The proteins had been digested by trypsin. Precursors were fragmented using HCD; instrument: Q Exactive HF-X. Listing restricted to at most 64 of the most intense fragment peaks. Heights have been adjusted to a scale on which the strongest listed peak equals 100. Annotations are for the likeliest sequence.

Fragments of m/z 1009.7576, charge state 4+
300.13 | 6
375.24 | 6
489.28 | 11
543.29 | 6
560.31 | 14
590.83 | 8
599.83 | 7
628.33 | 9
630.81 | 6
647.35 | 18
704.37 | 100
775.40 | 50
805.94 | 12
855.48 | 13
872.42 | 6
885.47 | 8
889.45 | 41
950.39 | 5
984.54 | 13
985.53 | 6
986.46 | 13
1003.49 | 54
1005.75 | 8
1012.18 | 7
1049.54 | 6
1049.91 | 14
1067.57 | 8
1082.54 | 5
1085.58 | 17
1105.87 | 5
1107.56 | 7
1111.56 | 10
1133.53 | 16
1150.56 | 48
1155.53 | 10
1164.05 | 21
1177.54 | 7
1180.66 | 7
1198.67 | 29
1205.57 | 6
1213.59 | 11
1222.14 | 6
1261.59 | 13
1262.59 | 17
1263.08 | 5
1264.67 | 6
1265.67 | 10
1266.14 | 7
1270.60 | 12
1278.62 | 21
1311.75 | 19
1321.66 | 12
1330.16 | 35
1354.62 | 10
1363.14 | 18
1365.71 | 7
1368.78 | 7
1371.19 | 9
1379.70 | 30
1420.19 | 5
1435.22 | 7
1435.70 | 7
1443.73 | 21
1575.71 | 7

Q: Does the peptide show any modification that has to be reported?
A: The answer is no.

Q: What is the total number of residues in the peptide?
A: Length: 37 residues.

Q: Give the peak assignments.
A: 375.24 (y3), 489.28 (y4), 560.31 (y5), 647.35 (y6), 704.37 (y7), 775.40 (y8), 889.45 (y9), 1003.49 (y10), 1150.56 (y11), 1278.62 (y12), 1164.05 (y21++), 1213.59 (y22++), 1270.60 (y23++), 1363.14 (y25++), 628.33 (b6), 885.47 (b8), 984.54 (b9), 1085.58 (b10), 543.29 (b10++), 1198.67 (b11), 599.83 (b11++), 1311.75 (b12), 1368.78 (b13), 805.94 (b15++), 855.48 (b16++), 1222.14 (b22++), 1330.16 (b24++), 1379.70 (b25++), 1443.73 (b26++), 1111.56 (b30+++), 872.42 (y9-NH3), 986.46 (y10-NH3), 1133.53 (y11-NH3), 1261.59 (y12-NH3), 630.81 (y12-H2O++), 1155.53 (y21-NH3++), 1354.62 (y25-NH3++), 1067.57 (b10-H2O), 1180.66 (b11-H2O), 590.83 (b11-H2O++), 1321.66 (b24-NH3++), 1371.19 (b25-NH3++), 1435.22 (b26-NH3++), 300.13 (int. GQN), 1262.59 (y12-NH3 13C)

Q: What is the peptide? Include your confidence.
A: LSEQGLKEVTLLGQNVNSFRDNSEVQFNNAGSANLSR, probability 99%

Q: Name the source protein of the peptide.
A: Mitochondrial tRNA methylthiotransferase CDK5RAP1 (Cdk5rap1, Q8BTW8), residues 288 to 324.

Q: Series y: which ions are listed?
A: y3, y4, y5, y6, y7, y8, y9, y10, y11, y12, y21, y22, y23 and y25.

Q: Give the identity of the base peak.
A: m/z 704.37 is due to y7, that is, the last 7 residues (GSANLSR), charge 1+.